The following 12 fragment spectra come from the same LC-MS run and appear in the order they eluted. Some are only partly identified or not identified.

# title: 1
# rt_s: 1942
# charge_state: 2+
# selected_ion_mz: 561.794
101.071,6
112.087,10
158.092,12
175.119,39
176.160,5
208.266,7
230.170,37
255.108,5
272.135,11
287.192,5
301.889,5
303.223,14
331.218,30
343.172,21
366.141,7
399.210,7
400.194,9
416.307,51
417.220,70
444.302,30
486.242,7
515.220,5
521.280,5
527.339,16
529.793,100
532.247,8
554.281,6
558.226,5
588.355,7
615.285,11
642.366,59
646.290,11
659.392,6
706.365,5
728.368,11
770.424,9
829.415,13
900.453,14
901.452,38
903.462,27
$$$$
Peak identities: p-CH4SO^2 at 529.793, y3 at 417.220, b4-CH4SO at 642.366, a2 at 416.307, y1 at 175.119, intact tag at 230.170, b1 at 331.218, b2 at 444.302, b3-CH4SO at 527.339, a1 at 303.223, y1-NH3 at 158.092, y5-CH4SO at 615.285, y6-CH4SO at 728.368, y2-NH3 at 272.135, imm. R-NH3 at 112.087, y3-NH3 at 400.194, b5-CH4SO at 770.424, y4 at 532.247, y3-H2O at 399.210, imm. Q at 101.071, b4 at 706.365, y4-NH3 at 515.220
Candidate sequences:
1. [TMT6plex]-TIM[Oxidation]DQNR	99%
Chemical formula: C42[13C]4H80N13[15N]O16S

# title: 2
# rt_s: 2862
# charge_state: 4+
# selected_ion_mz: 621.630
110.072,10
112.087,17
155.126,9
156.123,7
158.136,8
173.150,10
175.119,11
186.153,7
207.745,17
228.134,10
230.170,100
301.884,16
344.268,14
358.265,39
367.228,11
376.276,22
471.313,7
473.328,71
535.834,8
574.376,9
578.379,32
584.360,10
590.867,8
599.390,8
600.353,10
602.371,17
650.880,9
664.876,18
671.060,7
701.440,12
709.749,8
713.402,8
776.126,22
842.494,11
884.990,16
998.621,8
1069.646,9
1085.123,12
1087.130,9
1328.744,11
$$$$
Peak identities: intact tag at 230.170, y2 at 473.328, b1 at 358.265, y6^2 at 578.379, y1 at 376.276, b7^2 at 664.876, y3 at 602.371, y11^2 at 884.990, y4 at 701.440, b7 at 1328.744, b6^2 at 600.353, y3-H2O at 584.360, b5^2 at 535.834, b8^2 at 713.402, b4^2 at 471.313, b11^3 at 671.060
Candidate sequences:
1. [TMT6plex]-KK[TMT6plex]PEEEEPK[TMT6plex]VEPK[TMT6plex]	70%
2. K[TMT6plex]K[TMT6plex]PEEEEPK[TMT6plex]VEPK[TMT6plex]	25%
Localization is not certain.

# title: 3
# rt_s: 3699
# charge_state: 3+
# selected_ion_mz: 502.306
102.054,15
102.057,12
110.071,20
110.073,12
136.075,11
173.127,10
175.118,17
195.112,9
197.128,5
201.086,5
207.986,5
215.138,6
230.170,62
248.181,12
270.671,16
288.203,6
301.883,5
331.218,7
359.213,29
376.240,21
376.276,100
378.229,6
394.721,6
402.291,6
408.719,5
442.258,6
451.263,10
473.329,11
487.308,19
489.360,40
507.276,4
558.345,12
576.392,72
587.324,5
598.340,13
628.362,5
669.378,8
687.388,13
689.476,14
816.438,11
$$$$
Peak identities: y1 at 376.276, y3 at 576.392, intact tag at 230.170, y2 at 489.360, b2 at 487.308, b3-H2O^2 at 270.671, a1 at 102.054, y4 at 689.476, b4 at 687.388, b3 at 558.345, b5 at 816.438, b4-H2O at 669.378, internal AE at 201.086, b5^2 at 408.719
Candidate sequences:
1. EK[TMT6plex]AEELSLK[TMT6plex]	99%
Chemical formula: C61[13C]8H119N13[15N]2O21

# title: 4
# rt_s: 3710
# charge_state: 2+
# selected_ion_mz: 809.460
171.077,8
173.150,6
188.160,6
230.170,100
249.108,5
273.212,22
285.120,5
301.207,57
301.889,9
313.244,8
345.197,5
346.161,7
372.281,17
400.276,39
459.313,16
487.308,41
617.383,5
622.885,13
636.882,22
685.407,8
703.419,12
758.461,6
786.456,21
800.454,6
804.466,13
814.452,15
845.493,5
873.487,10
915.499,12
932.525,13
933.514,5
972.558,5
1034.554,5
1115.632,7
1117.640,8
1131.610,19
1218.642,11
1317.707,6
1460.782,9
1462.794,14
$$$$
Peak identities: intact tag at 230.170, b1 at 301.207, b3 at 487.308, b2 at 400.276, b8^2 at 636.882, a1 at 273.212, y5-H2O at 786.456, y8 at 1131.610, a2 at 372.281, a3 at 459.313, b6 at 814.452, y5 at 804.466, y4 at 703.419, b7 at 915.499, y9 at 1218.642, b5 at 685.407, y3 at 346.161, y10 at 1317.707, p-H2O^2 at 800.454, y7 at 1034.554, y2 at 249.108, y6 at 933.514
Candidate sequences:
1. [TMT6plex]-AVSPTETK[TMT6plex]PTE	99%
Chemical formula: C65[13C]8H122N14[15N]2O24

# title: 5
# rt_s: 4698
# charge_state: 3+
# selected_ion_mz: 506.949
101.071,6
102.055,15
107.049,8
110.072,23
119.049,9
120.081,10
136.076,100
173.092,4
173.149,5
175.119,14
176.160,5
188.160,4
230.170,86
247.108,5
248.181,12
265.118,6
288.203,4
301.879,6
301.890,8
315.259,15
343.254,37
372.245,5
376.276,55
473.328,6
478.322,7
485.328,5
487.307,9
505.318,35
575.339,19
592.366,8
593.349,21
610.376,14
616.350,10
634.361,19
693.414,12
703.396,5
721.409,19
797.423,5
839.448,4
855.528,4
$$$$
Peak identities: imm. Y at 136.076, intact tag at 230.170, y1 at 376.276, b1 at 343.254, y2 at 505.318, b3 at 593.349, b4 at 721.409, b3-H2O at 575.339, y3 at 634.361, imm. E at 102.055, a1 at 315.259, a4 at 693.414, y3-H2O at 616.350, y2-H2O at 487.307, a2 at 478.322, imm. Q at 101.071, b4-H2O at 703.396, y4 at 797.423
Candidate sequences:
1. [TMT6plex]-LYSQYEEK[TMT6plex] isolated at M+1	99%
Chemical formula: C64[13C]8H110N12[15N]2O21

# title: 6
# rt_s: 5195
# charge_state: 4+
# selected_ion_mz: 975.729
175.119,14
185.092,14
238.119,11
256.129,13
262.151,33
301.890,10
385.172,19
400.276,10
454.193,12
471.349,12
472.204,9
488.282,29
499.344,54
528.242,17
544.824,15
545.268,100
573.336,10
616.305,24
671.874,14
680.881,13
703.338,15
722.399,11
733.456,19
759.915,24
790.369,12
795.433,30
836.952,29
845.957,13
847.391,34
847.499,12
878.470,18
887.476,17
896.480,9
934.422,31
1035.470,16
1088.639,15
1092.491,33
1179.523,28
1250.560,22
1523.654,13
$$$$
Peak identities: y5 at 545.268, b3 at 499.344, y9 at 847.391, y2 at 262.151, y12 at 1092.491, y10 at 934.422, b14^2 at 795.433, b15-H2O^2 at 836.952, b7^2 at 488.282, y13 at 1179.523, b13^2 at 759.915, y6 at 616.305, y14 at 1250.560, b5 at 733.456, internal PSAE at 385.172, y5-NH3 at 528.242, b16-H2O^2 at 887.476, y11 at 1035.470, y7 at 703.338, b8^2 at 544.824, b8 at 1088.639, internal PS at 185.092, y1 at 175.119, b11-H2O^2 at 671.874, b15^2 at 845.957, y17 at 1523.654, internal PSA at 256.129, b11^2 at 680.881, y8 at 790.369, a3 at 471.349, b6 at 847.499, internal PSA-H2O at 238.119, b12-H2O^2 at 722.399, b2 at 400.276, b9^2 at 573.336, b16^2 at 896.480, internal PSAES at 472.204
Candidate sequences:
1. [TMT6plex]-LGVPHNQLGSQTGATTPSAESLGSEASGTSGSSAPGESR isolated at M+1	99%
Chemical formula: C156[13C]4H261N48[15N]O64

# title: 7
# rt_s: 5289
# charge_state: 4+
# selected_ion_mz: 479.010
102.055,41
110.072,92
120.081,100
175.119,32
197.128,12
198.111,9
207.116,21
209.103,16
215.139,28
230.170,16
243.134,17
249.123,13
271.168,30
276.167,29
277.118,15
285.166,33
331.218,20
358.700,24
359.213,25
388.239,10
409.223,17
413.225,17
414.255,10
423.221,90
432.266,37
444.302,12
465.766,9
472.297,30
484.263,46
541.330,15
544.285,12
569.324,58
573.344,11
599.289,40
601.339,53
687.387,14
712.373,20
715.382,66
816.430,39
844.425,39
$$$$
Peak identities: imm. F at 120.081, imm. H at 110.072, b5^2 at 423.221, b3 at 569.324, y4 at 484.263, imm. E at 102.055, y5 at 599.289, b2 at 432.266, b3^2 at 285.166, y1 at 175.119, y2 at 276.167, internal EI-CO at 215.139, b4^2 at 358.700, y3^2 at 207.116, y6 at 712.373, b1 at 331.218, y3 at 413.225, internal EI at 243.134, intact tag at 230.170, internal AH at 209.103, a3 at 541.330, internal FE at 277.118, internal FE-CO at 249.123, b7^2 at 544.285, b2-H2O at 414.255, y3-H2O^2 at 198.111
Candidate sequences:
1. [TMT6plex]-TTHFEIEILDAHTR isolated at M+1	99%
Chemical formula: C82[13C]4H135N22[15N]O26

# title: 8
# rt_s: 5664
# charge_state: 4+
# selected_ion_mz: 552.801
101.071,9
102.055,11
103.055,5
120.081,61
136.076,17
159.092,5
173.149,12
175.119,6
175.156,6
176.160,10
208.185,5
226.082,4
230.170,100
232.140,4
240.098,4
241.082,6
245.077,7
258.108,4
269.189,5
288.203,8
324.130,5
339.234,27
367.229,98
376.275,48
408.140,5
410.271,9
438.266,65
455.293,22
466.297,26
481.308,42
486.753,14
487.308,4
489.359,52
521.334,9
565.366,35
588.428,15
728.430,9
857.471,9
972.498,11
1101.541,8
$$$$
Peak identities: intact tag at 230.170, b1 at 367.229, imm. F at 120.081, y2 at 489.359, y1 at 376.275, b3 at 565.366, a1 at 339.234, b2 at 466.297, imm. Y at 136.076, y3 at 588.428, b6^2 at 486.753, b6 at 972.498, imm. E at 102.055, b4 at 728.430, b5 at 857.471, imm. Q at 101.071, b7 at 1101.541, internal ED at 245.077, internal YED at 408.140, internal EQ at 258.108, internal EQ-H2O at 240.098
Candidate sequences:
1. [TMT6plex]-HVVYEDEQENFVLK[TMT6plex] isolated at M+1	99%
Chemical formula: C95[13C]8H157N21[15N]2O30

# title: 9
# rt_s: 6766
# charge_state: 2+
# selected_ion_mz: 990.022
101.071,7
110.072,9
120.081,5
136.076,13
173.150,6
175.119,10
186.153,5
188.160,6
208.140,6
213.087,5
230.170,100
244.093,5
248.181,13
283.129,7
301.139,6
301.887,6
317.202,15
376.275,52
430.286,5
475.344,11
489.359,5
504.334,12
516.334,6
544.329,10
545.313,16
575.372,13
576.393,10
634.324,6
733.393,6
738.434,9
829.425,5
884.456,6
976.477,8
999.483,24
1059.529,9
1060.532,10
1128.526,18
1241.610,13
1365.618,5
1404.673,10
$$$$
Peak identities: intact tag at 230.170, y1 at 376.275, b7 at 999.483, b8 at 1128.526, b3 at 545.313, b1 at 317.202, y3 at 575.372, b9 at 1241.610, imm. Y at 136.076, y2 at 504.334, b10 at 1404.673, y4 at 738.434, imm. Q at 101.071, b6 at 884.456, b2 at 430.286
Candidate sequences:
1. [TMT6plex]-SIDD[Dehydrated]LEDELYAQK[TMT6plex]	75%
2. [TMT6plex]-SIDDLE[Dehydrated]DELYAQK[TMT6plex]	10%
3. [TMT6plex]-SIDDLED[Dehydrated]ELYAQK[TMT6plex]	5%
Localization is not certain.

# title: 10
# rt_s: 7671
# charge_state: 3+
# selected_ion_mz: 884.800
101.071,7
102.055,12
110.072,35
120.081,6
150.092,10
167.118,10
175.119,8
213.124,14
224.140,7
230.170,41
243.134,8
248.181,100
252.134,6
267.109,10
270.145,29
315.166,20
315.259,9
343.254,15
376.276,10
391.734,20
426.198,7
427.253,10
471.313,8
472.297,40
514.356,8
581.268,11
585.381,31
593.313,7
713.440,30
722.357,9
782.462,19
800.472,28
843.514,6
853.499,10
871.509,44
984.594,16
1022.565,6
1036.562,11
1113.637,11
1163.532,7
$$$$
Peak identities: none
Candidate sequences: no peptide assigned

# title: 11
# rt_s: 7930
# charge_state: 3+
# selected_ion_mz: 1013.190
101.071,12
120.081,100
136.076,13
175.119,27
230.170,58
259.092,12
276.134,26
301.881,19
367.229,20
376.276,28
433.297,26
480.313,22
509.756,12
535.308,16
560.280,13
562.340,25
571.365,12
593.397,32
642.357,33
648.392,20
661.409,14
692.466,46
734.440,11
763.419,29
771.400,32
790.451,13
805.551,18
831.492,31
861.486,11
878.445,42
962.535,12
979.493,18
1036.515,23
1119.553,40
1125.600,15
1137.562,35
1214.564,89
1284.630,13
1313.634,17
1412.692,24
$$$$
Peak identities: imm. F at 120.081, y12 at 1214.564, intact tag at 230.170, b6 at 878.445, b9-H2O at 1119.553, b9 at 1137.562, y6 at 642.357, y7 at 771.400, b5 at 763.419, y1 at 175.119, internal FQ at 276.134, b11 at 1412.692, b8 at 1036.515, b4 at 648.392, b7 at 979.493, y13 at 1313.634, b3 at 535.308, b10 at 1284.630, imm. Q at 101.071
Candidate sequences:
1. [TMT6plex]-AFSIDDTGTFQVIVVPSGSDEGPALER isolated at M+1	99%
Chemical formula: C131[13C]4H211N32[15N]O46

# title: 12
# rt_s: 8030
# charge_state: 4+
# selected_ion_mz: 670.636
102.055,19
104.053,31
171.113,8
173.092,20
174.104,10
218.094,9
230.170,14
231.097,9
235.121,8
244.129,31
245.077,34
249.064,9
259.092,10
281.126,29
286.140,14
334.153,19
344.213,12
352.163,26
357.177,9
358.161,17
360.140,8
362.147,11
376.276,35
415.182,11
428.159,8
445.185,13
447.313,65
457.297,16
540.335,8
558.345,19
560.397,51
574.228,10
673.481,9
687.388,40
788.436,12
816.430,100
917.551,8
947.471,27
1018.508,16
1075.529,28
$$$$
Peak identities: b5 at 816.430, b4 at 687.388, y1 at 376.276, imm. M at 104.053, b8 at 1075.529, b6 at 947.471, b3 at 558.345, imm. E at 102.055, internal LDE at 358.161, b2 at 457.297, b7 at 1018.508, intact tag at 230.170, internal GLD at 286.140, b1 at 344.213, a5 at 788.436, internal GLDE at 415.182, internal ENI at 357.177, internal TEE at 360.140, b3-H2O at 540.335
Candidate sequences:
1. [TMT6plex]-NLTEEMAGLDENIAK[TMT6plex]LTK[TMT6plex] isolated at M+2	99%
Chemical formula: C108[13C]12H204N25[15N]3O37S

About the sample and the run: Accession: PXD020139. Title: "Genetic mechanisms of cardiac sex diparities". The sample was prepared from Mus musculus. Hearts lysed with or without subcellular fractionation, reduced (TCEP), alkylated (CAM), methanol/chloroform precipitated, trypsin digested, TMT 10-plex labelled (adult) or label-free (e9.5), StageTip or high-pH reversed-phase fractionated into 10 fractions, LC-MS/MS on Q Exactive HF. Sample conditions: material: heart; mixed conditions: sexes and strains or genotypes in one TMT set; fraction: 3. Proteolysis: trypsin. Fragment spectra were generated by HCD and measured on Q Exactive HF.